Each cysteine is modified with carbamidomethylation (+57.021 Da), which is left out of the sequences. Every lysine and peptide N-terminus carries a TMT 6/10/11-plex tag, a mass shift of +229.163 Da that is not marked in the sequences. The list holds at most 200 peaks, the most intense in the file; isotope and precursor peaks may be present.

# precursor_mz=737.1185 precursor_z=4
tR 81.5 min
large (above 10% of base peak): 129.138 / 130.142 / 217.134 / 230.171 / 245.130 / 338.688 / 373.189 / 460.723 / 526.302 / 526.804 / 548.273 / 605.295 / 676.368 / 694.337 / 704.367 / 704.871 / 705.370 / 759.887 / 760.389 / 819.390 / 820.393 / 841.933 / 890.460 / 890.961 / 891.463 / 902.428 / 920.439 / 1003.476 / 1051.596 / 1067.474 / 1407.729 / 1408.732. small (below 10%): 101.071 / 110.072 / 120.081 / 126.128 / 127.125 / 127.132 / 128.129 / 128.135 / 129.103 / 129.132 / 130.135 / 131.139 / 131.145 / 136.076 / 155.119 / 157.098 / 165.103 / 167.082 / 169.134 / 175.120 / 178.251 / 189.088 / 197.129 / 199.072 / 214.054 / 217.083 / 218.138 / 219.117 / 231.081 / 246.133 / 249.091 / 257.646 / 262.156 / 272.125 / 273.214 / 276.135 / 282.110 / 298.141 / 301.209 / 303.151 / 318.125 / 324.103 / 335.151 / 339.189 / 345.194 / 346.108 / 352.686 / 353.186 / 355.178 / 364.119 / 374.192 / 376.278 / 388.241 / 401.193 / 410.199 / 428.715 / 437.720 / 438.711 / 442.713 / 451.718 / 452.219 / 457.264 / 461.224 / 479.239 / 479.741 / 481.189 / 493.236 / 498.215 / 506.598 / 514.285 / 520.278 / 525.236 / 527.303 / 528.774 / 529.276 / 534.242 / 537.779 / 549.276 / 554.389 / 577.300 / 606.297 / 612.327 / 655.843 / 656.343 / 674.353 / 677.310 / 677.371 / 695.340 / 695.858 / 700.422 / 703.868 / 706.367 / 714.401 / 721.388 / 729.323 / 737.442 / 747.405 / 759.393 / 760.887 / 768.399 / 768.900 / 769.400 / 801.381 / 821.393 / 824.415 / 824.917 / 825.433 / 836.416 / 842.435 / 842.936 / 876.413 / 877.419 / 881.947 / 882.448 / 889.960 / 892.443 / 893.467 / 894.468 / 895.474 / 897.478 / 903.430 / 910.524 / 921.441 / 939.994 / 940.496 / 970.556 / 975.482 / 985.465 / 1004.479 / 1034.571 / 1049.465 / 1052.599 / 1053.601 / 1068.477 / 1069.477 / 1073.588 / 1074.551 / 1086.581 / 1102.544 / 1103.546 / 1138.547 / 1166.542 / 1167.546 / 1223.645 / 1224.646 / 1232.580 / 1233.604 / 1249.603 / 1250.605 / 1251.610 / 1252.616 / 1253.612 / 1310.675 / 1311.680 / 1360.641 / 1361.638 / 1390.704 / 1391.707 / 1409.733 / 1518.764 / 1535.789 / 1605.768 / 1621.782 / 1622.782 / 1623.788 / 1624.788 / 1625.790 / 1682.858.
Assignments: 101.071 is Imm-Q, 120.081 is Imm-F, 126.128 is reporter ion, 127.125 is reporter ion, 127.132 is reporter ion, 128.129 is reporter ion, 128.135 is reporter ion, 129.103 is int GV-CO, 129.132 is reporter ion, 129.138 is reporter ion, 130.135 is reporter ion, 130.142 is reporter ion, 131.139 is reporter ion, 131.145 is reporter ion, 136.076 is Imm-Y, 157.098 is int GV, 169.134 is int VP-CO, 175.120 is y1, 189.088 is int DT-CO, 197.129 is int VP, 199.072 is int DT-H2O, 217.083 is int DT, 217.134 is int PF-CO, 218.138 is int PF-CO iso1, 230.171 is intact tag, 231.081 is int TM[Oxidation]-H2O, 245.130 is int PF, 246.133 is int PF iso1, 249.091 is int TM[Oxidation], 272.125 is int GVD, 273.214 is a1, 276.135 is int FQ, 301.209 is b1, 318.125 is y2-NH3, 324.103 is int YC, 335.151 is y2, 346.108 is int DTM[Oxidation]-H2O, 364.119 is int DTM[Oxidation], 373.189 is int PFQ, 374.192 is int PFQ iso1, 388.241 is b2, 481.189 is y3-NH3, 498.215 is y3, 520.278 is a3, 526.302 is y6++, 526.804 is y6++ iso1, 527.303 is y6++ iso2, 548.273 is b3, 549.276 is b3 iso1, 554.389 is int KPV, 577.300 is a4, 605.295 is b4, 606.297 is b4 iso1, 612.327 is y8++, 655.843 is y9++, 656.343 is y9++ iso1, 676.368 is a5, 677.310 is y5-NH3, 677.371 is a5 iso1, 694.337 is y5, 695.340 is y5 iso1, 695.858 is y10-NH3++, 704.367 is b5, 705.370 is b5 iso1, 706.367 is b5 iso2, 714.401 is int PSGDK, 759.393 is y11-H2O++, 759.887 is y11-NH3++, 760.389 is y11-NH3++ iso1, 760.887 is y11-NH3++ iso2, 768.399 is y11++, 768.900 is y11++ iso1, 769.400 is y11++ iso2, 801.381 is b6-H2O, 819.390 is b6, 820.393 is b6 iso1, 821.393 is b6 iso2, 841.933 is y12++, 842.435 is y12++ iso1, 842.936 is y12++ iso2, 881.947 is y13-NH3++, 882.448 is y13-NH3++ iso1, 890.460 is y13++, 890.961 is y13++ iso1, 891.463 is y13++ iso2, 892.443 is a7, 902.428 is b7-H2O, 903.430 is b7-H2O iso1, 920.439 is b7, 921.441 is b7 iso1, 939.994 is y14++, 940.496 is y14++ iso1, 1003.476 is b8-CH4SO, 1004.479 is b8-CH4SO iso1, 1034.571 is y6-NH3, 1049.465 is b8-H2O, 1051.596 is y6, 1052.599 is y6 iso1, 1053.601 is y6 iso2, 1067.474 is b8, 1068.477 is b8 iso1, 1069.477 is b8 iso2, 1102.544 is b9-CH4SO, 1103.546 is b9-CH4SO iso1, 1138.547 is a9, 1166.542 is b9, 1167.546 is b9 iso1, 1223.645 is y8, 1224.646 is y8 iso1, 1310.675 is y9, 1311.680 is y9 iso1, 1390.704 is y10-NH3, 1391.707 is y10-NH3 iso1, 1407.729 is y10, 1408.732 is y10 iso1, 1409.733 is y10 iso2, 1518.764 is y11-NH3, 1535.789 is y11, 1682.858 is y12
Leading candidate: ASCGVDTM[Oxidation]VPFQPSGDKPVYCR
Est. probability: 0.99
Not ruled out: none close
Modified residues: oxidation on M8
Molecular formula: C121[13C]8H203N31[15N]2O39S3
Calculated monoisotopic mass: 2944.4287 Da
Intensity explained: 80%
Bond coverage: 19 of 21
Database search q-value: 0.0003
Source protein: Uncharacterized protein (Dhaf_0281, B8G0T0)
Location: 69-90
Measured neutral mass: 2944.445 Da
Order not shown by the fragments: G15-D16, P18-V19

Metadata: The sample derives from Desulfitobacterium hafniense DCB-2. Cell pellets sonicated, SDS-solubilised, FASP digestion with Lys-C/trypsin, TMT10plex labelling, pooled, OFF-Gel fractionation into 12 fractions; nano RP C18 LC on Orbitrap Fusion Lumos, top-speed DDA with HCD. Sample details: strain: DCB-2; material: cells; extract: OFF-Gel peptide fraction; fraction: 05. Proteolysis: trypsin. Run on Orbitrap Fusion Lumos, fragmented with HCD.